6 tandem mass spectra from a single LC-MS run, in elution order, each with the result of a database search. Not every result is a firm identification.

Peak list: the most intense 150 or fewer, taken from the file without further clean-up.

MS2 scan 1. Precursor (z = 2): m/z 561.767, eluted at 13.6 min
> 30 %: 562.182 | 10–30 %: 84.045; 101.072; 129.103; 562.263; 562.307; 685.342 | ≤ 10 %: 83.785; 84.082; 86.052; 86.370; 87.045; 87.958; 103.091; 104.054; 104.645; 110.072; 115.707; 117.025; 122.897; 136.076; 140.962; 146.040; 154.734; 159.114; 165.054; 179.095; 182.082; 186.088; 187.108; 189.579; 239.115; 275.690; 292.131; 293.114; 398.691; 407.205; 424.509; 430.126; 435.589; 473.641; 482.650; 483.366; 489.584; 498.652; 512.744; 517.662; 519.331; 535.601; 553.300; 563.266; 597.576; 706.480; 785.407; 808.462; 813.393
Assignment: GQRQSQQQY
How sure: 75%
Runners-up: n/a
Ions assigned:
y1: 182.082
b2: 186.088
b6: 685.342
b7: 813.393
b7(2+): 407.205
y2-18: 292.131
y2-17: 293.114
b7-17(2+): 398.691
a7: 785.407
imm(Q-17): 84.045
imm(Q): 101.072
imm(Y): 136.076

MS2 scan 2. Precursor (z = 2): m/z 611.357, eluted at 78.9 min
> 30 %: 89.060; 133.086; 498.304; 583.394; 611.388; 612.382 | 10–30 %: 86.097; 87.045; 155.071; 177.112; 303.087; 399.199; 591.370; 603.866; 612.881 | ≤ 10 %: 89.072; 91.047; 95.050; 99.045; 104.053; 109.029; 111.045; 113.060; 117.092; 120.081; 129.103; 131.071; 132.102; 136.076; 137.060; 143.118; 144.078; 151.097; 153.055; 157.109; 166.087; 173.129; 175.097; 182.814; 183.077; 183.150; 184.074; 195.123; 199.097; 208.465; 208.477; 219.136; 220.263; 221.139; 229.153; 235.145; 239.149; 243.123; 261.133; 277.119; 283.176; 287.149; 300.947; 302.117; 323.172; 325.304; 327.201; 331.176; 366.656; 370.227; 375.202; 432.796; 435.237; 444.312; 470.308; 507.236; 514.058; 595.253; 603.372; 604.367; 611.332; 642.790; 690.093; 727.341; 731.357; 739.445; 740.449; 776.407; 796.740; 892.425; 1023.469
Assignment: unidentified

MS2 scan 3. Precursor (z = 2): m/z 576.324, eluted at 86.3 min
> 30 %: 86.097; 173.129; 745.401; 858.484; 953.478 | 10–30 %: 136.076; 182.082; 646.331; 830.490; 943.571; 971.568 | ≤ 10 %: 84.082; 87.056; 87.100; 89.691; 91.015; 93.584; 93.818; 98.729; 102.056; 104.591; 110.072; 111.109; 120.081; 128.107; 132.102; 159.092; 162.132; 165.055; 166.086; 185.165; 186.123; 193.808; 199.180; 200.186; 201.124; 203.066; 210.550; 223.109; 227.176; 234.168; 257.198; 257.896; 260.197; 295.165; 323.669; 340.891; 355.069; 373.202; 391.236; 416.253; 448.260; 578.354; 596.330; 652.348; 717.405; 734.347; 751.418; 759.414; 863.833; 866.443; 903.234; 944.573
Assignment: unidentified
Part of the spectrum fits: SISDVGFGMLK, charge 2, m/z 577.30; its peaks: b2 201.124, y2 260.197, y3 391.236, y4 448.260, y6 652.348, y7 751.418, y8 866.443, y9 953.478

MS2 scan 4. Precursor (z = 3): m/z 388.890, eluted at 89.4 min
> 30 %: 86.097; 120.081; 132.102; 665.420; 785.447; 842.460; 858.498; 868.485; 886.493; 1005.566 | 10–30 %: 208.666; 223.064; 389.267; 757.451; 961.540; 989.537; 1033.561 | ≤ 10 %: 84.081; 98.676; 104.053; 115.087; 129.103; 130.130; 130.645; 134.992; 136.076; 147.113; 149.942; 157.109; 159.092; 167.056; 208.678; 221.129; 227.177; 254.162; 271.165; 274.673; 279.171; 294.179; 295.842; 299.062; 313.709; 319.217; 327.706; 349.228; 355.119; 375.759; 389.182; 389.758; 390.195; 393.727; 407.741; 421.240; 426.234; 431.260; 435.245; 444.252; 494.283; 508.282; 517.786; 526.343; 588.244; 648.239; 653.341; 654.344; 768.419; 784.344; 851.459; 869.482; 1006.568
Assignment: RVREIMTFL
How sure: 90%
Runners-up: n/a
Explained intensity: 67%; Backbone bonds with an ion: 5 of 8
Ions assigned:
y1: 132.102
y2: 279.171
b4(2+): 271.165
b5(2+): 327.706
b6: 785.447
b7: 886.493
b8: 1033.561
b6-17: 768.419
b7-18: 868.485
b8-18(2+): 508.282
a6: 757.451
a7: 858.498
a8: 1005.566
imm(L/I): 86.097
imm(M): 104.053
imm(F): 120.081
b7-18+i: 869.482
a8+i: 1006.568

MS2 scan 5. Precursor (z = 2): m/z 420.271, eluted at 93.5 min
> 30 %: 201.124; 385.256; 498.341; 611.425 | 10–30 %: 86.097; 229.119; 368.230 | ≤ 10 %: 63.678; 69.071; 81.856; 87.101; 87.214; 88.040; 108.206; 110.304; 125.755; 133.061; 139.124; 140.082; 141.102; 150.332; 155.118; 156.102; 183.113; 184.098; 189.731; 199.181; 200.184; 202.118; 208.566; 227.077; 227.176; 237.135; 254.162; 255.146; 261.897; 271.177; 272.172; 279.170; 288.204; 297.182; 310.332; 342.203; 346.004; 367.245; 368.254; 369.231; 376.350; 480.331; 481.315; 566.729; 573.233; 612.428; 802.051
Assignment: DIIIPLR
How sure: 60%
Runners-up: VELLIRP 20%
The evidence is split between these peptides.
Ions assigned (first sequence):
y2: 288.204
y3: 385.256
y4: 498.341
y5: 611.425
b2: 229.119
b3: 342.203
y2-17: 271.177
y3-18: 367.245
y3-17: 368.230
y4-18: 480.331
y4-17: 481.315
a1: 88.040
a2: 201.124
internal II-28: 199.181
internal II: 227.176
imm(L/I): 86.097
imm(L/I)+i: 87.101
internal II-28+i: 200.184
y3-17+i: 369.231
y5+i: 612.428

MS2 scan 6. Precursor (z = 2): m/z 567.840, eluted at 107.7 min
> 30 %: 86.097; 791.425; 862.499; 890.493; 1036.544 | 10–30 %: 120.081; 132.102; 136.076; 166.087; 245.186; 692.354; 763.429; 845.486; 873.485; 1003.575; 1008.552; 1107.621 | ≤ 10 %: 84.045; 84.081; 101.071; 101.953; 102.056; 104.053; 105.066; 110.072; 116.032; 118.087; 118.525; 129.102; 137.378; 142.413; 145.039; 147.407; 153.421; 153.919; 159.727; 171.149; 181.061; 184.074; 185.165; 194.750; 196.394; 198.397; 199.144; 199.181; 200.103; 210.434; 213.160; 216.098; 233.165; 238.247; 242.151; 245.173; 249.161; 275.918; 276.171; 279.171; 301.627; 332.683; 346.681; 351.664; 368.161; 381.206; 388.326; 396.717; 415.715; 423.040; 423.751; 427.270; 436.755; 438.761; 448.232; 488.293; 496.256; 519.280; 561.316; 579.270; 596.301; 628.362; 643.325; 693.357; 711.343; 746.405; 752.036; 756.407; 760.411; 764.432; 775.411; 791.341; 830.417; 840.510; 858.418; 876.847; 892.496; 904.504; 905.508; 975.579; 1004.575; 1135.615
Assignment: YQRMLVVLL
How sure: 95%
Runners-up: n/a
Explained intensity: 62%; Backbone bonds with an ion: 6 of 8
Ions assigned:
y1: 132.102
y2: 245.186
b3: 448.232
b4: 579.270
b5: 692.354
b5(2+): 346.681
b6: 791.425
b7: 890.493
b8: 1003.575
a6: 763.429
a7: 862.499
a8: 975.579
internal VV-28: 171.149
internal LV-28: 185.165
internal VV: 199.144
internal LV: 213.160
imm(Q-17): 84.045
imm(L/I): 86.097
imm(Q): 101.071
imm(M): 104.053
imm(Y): 136.076
b5+i: 693.357
a6+i: 764.432
b8+i: 1004.575

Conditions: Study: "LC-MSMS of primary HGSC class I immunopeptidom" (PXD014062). The sample was taken from Homo sapiens. Experimental condition: material: ovarian tumor tissue; clinical group: high-grade serous ovarian carcinoma; extract: MHC class I immunoprecipitated peptides (W6/32). These peptides were analyzed without prior protease digestion. Mass spectrometer: Q Exactive HF.